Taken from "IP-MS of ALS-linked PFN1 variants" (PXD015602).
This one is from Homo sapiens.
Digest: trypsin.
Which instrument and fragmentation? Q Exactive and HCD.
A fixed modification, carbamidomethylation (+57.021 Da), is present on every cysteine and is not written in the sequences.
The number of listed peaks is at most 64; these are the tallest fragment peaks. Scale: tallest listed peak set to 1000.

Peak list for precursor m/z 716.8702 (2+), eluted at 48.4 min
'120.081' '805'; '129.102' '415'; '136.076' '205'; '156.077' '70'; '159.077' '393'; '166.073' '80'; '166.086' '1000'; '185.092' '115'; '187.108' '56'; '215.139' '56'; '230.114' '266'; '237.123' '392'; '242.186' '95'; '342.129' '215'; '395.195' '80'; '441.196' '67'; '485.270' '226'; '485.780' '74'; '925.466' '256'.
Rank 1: LKGADPEDVITGAF
ID confidence: strong, 90%
Modified residues: none; Monoisotopic mass: 1431.7246 Da; Intensity explained: 79%; Backbone bonds with an ion: 6 of 13; Taxon: Homo sapiens; Precursor neutral mass: 1431.726 Da; Residues whose order the peaks leave open: L1-K2, G3-D5, P6-V9, T11-G12
Peaks accounted for: y1+ 166.09 | immonium F 120.08 | TG internal 159.08 | y2+ 237.12 | TGA internal 230.11 | b9+ 925.47 | b5+ 485.27 | DPE internal 342.13 | b2+ 242.19 | y4+ 395.20 | PEDV internal 441.20 | IT internal 215.14